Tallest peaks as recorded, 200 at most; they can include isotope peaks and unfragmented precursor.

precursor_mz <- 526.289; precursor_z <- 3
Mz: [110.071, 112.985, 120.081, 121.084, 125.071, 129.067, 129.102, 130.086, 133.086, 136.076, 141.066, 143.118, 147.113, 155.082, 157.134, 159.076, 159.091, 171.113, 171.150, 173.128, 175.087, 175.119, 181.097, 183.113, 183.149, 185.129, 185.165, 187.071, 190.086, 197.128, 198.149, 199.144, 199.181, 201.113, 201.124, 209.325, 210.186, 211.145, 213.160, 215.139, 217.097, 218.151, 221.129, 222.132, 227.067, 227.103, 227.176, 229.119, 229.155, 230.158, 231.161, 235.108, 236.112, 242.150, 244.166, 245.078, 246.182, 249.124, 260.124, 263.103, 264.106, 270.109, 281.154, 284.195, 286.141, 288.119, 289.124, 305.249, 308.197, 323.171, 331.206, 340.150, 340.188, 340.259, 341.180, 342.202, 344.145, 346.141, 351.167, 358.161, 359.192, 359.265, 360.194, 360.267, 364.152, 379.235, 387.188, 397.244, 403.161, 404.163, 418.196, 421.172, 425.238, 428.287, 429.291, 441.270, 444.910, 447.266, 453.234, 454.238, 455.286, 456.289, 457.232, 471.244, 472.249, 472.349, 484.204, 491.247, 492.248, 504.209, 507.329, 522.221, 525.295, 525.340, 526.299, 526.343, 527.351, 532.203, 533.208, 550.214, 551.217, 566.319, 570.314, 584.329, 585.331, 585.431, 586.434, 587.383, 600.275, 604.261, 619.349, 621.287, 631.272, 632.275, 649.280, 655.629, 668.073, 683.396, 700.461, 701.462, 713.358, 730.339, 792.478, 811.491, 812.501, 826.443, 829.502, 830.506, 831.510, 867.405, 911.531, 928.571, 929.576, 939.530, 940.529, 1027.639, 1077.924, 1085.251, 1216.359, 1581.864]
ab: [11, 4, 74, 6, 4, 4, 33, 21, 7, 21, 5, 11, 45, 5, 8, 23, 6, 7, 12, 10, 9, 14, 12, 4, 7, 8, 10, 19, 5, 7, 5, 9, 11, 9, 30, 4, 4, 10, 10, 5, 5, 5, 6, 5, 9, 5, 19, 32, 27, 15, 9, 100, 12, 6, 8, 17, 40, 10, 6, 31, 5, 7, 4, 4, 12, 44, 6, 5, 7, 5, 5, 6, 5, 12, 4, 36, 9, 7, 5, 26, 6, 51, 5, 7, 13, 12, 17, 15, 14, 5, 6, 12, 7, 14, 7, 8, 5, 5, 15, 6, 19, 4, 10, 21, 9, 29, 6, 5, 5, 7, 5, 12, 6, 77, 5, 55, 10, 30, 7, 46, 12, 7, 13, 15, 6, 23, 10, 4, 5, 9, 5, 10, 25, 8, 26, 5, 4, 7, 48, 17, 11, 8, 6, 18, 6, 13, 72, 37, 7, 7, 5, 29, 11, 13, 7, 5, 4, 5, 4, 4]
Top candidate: DFTGEVVEDLLLVK [99%]
Explained intensity: 66%; Cleavages seen: 12 of 13; Measured neutral mass: 1575.845 Da; Order not shown by the fragments: D1-F2
Assigned peaks: imm(F) 120.081 | imm(F) M+1 121.084 | y1-H2O 129.102 | y1-NH3 130.086 | internal TG-H2O 141.066 | y1 147.113 | internal TG 159.076 | internal VV-CO 171.150 | internal LV-CO 185.165 | internal GE 187.071 | internal VV 199.144 | internal LL-CO 199.181 | internal EV-CO 201.124 | internal LV 213.160 | internal FT-CO 221.129 | internal ED-H2O 227.067 | internal LL 227.176 | internal EV 229.119 | y2-NH3 229.155 | a2 235.108 | a2 M+1 236.112 | internal ED 245.078 | y2 246.182 | internal FT 249.124 | b2 263.103 | b2 M+1 264.106 | internal TGE-H2O 270.109 | internal GEV 286.141 | internal TGE 288.119 | internal TGE M+1 289.124 | internal EDL-H2O 340.150 | internal LLL 340.259 | internal DLL 342.202 | internal VED 344.145 | b3-H2O 346.141 | internal EDL 358.161 | y3 359.265 | y3 M+1 360.267 | b3 364.152 | internal TGEV 387.188 | b4-H2O 403.161 | b4-H2O M+1 404.163 | b4 421.172 | internal DLLL 455.286 | internal DLLL M+1 456.289 | internal EVVE 457.232 | internal EDLL 471.244 | internal EDLL M+1 472.249 | y4 472.349 | a5 522.221 | b5-H2O 532.203 | b5-H2O M+1 533.208 | b5 550.214 | b5 M+1 551.217 | y5 585.431 | y5 M+1 586.434 | a6 621.287 | b6-H2O 631.272 | b6-H2O M+1 632.275 | b6 649.280 | y6 700.461 | y6 M+1 701.462 | b7-H2O 730.339 | y7-H2O 811.491 | y7-H2O M+1 812.501 | y7 829.502 | y7 M+1 830.506 | y7 M+2 831.510 | y8 928.571 | y8 M+1 929.576 | y9 1027.639

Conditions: Cleavage enzyme: trypsin. The mass spectrometer used was Orbitrap Exploris 480, with HCD as the fragmentation method.